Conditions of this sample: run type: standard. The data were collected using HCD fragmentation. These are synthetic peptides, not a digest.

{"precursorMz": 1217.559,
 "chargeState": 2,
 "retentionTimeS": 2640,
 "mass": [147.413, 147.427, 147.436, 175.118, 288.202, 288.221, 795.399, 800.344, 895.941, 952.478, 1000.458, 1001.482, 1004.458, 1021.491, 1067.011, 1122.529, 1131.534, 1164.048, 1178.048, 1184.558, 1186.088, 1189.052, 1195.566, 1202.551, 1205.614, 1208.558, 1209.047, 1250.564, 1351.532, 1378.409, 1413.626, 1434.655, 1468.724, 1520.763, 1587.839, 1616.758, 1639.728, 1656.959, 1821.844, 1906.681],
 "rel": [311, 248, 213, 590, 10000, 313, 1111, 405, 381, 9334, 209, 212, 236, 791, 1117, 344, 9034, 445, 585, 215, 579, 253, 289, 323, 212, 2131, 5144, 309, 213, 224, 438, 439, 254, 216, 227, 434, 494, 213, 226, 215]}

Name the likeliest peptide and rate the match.
GDENDIRSISYYPESASFDLR
Match probability: 0.99

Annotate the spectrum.
175.118 y1; 288.202 y2; 795.399 y7; 1021.491 y9; 1184.558 y10; 1434.655 y12; 895.941 y15(2+); 952.478 y16(2+); 1067.011 y18(2+); 1131.534 y19(2+); 1189.052 y20(2+); 800.344 b7; 1000.458 b9; 1250.564 b11; 1413.626 b12; 1639.728 b14; 1004.458 y9-NH3; 1616.758 y14-H2O; 1001.482 y17-NH3(2+); 1122.529 y19-H2O(2+); 1208.558 p-H2O(2+); 1209.047 p-NH3(2+)

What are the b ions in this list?
b7, b9, b11, b12 and b14.

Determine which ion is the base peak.
m/z: 288.202 | Ion: y2 | Description: the last 2 residues (LR), charge 1+

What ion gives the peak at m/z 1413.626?
The ion observed at m/z 1413.626 is b12. It represents the first 12 residues (GDENDIRSISYY), charge 1+.